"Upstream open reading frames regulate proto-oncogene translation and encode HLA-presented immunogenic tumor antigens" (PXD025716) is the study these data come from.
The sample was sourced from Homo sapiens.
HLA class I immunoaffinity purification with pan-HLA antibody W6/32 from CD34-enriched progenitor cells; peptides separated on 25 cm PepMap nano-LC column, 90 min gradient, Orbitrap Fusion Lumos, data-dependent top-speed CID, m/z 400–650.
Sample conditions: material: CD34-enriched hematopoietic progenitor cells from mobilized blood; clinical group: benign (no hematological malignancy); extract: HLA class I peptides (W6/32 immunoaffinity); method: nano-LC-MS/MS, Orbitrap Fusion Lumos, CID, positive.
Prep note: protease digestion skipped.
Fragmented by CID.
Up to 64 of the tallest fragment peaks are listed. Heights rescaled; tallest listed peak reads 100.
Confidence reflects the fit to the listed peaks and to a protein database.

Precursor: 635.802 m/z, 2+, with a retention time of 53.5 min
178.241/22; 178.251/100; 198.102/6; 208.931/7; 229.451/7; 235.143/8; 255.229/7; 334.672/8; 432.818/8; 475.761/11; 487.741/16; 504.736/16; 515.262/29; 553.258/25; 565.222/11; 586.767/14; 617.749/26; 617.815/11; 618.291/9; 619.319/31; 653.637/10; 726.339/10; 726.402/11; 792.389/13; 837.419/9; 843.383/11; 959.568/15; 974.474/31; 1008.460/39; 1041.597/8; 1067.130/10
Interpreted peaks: 235.143 a2 | 487.741 b8 2+ | 504.736 y8 2+ | 553.258 b9 2+ | 565.222 y4 | 792.389 y6 | 837.419 b7 | 974.474 b8 | 1008.460 y8
Possible identities:
1. VYSEKVMHMF (prob. 0.99)
Calculated monoisotopic mass: 1269.5886 Da
Share of listed intensity explained: 31%
Taxon: Homo sapiens
Observed mass: 1269.589 Da